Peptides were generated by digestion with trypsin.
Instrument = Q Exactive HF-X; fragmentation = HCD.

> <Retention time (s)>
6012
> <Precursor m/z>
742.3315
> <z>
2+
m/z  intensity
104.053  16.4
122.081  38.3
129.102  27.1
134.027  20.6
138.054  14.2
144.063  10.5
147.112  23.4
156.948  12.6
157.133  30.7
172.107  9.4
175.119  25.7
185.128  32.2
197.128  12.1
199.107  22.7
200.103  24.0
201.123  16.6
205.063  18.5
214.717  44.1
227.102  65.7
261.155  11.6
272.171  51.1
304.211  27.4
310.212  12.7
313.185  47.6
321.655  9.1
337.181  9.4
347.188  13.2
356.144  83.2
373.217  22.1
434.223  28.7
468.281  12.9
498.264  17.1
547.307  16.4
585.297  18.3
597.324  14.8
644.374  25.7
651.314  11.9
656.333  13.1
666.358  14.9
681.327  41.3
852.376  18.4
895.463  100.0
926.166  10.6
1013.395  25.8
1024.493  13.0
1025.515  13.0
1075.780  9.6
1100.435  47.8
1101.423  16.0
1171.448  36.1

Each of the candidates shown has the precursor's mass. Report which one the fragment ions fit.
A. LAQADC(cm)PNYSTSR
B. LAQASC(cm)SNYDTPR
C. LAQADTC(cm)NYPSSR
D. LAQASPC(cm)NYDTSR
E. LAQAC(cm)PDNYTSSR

Option B.

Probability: 99%
Ions assigned: 272.171 -> y2+ | 1100.435 -> y9+ | 313.185 -> b3+ | 1171.448 -> y10+ | 185.128 -> b2+ | 157.133 -> a2+ | 1013.395 -> y8+ | 175.119 -> y1+ | 373.217 -> y3+ | 852.376 -> y7+ | 651.314 -> y5+